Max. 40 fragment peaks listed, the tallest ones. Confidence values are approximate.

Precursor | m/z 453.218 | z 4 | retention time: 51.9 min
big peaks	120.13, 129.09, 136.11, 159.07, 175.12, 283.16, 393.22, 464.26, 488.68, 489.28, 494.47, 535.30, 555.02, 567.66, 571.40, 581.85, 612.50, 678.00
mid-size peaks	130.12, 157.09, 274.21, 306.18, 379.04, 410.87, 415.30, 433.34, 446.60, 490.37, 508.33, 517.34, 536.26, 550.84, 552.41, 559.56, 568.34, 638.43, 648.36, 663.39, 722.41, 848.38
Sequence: FYEDRHQWLAASMR
How sure: 99%
Mods: none
Monoisotopic mass: 1808.8417 Da
Neutral mass: 1808.843 Da
Peak labels:
immonium F	120.13
immonium Y	136.11
y1-H2O+	157.09
immonium W	159.07
y1+	175.12
a2+	283.16
y2+	306.18
y3+	393.22
y4+	464.26
b7++	488.68
y5-H2O+	517.34
y5+	535.30
y5+ isotope	536.26
y13+++	555.02
b8++	581.85
b9++	638.43
y6+	648.36
b6+	848.38

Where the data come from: The study's record names Rhizobium sp. Leaf68 and Sphingomonas sp. Leaf257. The protease here was trypsin. Recorded with HCD fragmentation (instrument: Orbitrap Fusion). Fragment masses are of low resolution, good to about 0.5 m/z.